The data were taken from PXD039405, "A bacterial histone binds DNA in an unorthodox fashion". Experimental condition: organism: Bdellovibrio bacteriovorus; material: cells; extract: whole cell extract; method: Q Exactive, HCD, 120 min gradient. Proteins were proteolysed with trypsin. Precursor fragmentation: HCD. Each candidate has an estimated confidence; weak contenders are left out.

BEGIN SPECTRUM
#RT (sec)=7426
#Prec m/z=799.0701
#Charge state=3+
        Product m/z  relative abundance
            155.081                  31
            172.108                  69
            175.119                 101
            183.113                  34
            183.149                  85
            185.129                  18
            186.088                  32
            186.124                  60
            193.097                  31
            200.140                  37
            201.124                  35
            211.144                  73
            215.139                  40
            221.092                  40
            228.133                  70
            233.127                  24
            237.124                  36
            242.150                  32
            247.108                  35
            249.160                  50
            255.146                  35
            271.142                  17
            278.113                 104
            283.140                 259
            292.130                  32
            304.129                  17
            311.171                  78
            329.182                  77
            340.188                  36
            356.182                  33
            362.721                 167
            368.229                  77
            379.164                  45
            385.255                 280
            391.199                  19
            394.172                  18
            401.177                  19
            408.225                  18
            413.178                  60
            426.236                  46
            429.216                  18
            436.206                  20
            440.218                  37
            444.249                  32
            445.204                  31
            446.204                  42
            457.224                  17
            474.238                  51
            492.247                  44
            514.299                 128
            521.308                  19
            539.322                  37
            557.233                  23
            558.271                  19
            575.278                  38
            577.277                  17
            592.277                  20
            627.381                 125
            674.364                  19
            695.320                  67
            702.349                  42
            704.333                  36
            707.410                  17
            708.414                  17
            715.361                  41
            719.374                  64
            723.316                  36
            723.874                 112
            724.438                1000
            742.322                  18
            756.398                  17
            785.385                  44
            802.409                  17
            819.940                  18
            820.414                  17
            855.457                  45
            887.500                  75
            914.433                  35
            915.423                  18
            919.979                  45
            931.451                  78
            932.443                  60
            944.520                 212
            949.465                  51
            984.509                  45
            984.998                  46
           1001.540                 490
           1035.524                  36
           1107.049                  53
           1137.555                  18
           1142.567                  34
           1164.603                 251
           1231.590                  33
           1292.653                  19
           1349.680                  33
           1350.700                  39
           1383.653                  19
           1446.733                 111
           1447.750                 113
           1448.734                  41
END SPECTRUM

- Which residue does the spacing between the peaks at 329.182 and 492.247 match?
  The spacing comes out at 163.065. That corresponds to tyrosine (Y), residue mass 163.063.

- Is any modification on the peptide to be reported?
  The answer is no.

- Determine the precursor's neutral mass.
  2394.188 Da, from (m/z − 1.00728) × 3.

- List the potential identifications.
  GAVTYNLTEPGQYGGYPLEPLR
Confidence: 0.99

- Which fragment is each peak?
  y1 +R 175.119; y3 +PL 385.255; y4 +E 514.299; y5 +L 627.381; y6 +P 724.438; y6++ 362.721; y7 +Y 887.500; y7++ 444.249; y8 +G 944.520; y9 +G 1001.540; y10 +Y 1164.603; y11 +Q 1292.653; y12 +G 1349.680; y13 +P 1446.733; y13++ 723.874; b3 +GAV 228.133; b4 +T 329.182; b5 +Y 492.247; b7 +NL 719.374; b8 +T 820.414; b9 +E 949.465; b12 +PGQ 1231.590; y3-NH3 368.229; y6-NH3 707.410; y9-NH3 984.509; y13-NH3++ 715.361; b4-H2O 311.171; b5-H2O 474.238; b7-NH3 702.349; b8-H2O 802.409; b9-H2O 931.451; b9-NH3 932.443; a3 200.140; int PG 155.081; int VT-H2O 183.113; int PL-CO 183.149; int GQ 186.088; int YG-CO 193.097; int VT 201.124; int PL 211.144; int LT 215.139; int YG 221.092; int YN 278.113; int PGQ 283.140; int QY 292.130; int PLE 340.188; int TYN 379.164; int YNL 391.199; int PGQY 446.204

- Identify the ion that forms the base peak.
  The ion y6 gives the peak at m/z 724.438; it corresponds to the last 6 residues (PLEPLR), charge 1+.

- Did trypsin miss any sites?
  There are none.